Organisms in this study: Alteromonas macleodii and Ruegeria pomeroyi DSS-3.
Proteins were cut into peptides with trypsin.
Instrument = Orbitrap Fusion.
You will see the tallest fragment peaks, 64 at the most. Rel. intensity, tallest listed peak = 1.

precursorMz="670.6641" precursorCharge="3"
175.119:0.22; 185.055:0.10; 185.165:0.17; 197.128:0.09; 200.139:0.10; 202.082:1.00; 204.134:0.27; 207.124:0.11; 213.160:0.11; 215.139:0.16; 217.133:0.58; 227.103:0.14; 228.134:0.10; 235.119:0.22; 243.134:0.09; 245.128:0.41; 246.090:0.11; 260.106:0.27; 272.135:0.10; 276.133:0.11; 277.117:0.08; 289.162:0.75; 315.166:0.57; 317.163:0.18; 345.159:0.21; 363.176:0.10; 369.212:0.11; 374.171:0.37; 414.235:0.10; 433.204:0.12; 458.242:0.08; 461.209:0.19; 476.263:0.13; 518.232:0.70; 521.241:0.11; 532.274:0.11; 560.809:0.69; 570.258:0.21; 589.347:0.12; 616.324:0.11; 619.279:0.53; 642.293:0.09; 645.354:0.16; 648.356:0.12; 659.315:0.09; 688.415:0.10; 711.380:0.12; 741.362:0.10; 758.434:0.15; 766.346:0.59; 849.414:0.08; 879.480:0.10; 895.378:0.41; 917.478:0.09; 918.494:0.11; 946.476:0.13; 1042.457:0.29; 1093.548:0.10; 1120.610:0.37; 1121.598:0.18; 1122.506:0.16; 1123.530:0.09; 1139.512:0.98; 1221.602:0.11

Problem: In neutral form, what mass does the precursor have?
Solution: 2008.970 Da, obtained as 3 × (m/z − 1.00728).

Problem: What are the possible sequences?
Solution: SNLVGMGVIPFEFTGGDNR
ID confidence: 0.99

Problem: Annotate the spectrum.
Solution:
- y1, 175.119
- b2-17, 185.055
- internal LV-28, 185.165
- internal NL-28, 200.139
- b2, 202.082
- internal LV, 213.160
- internal PF-28, 217.133
- internal NL, 228.134
- internal PF, 245.128
- internal GMG, 246.090
- y2-17, 272.135
- internal FE, 277.117
- y2, 289.162
- b3, 315.166
- internal VGMG, 345.159
- internal PFE, 374.171
- b4, 414.235
- y4, 461.209
- y5, 518.232
- internal PFEF, 521.241
- y10^2+, 570.258
- y6, 619.279
- b7-17, 642.293
- b7, 659.315
- b8-17, 741.362
- y7, 766.346
- y9, 1042.457
- y10, 1139.512
Looks chimeric with: VC(cam)LPHPEIFQVLEPGAHLLVNDGK, 4+, precursor 671.36. Ions: y2 204.134, b2 260.106, y4 433.204, y5 532.274, y6 645.354, b8 946.476, b9 1093.548, y11 1120.610, b10 1221.602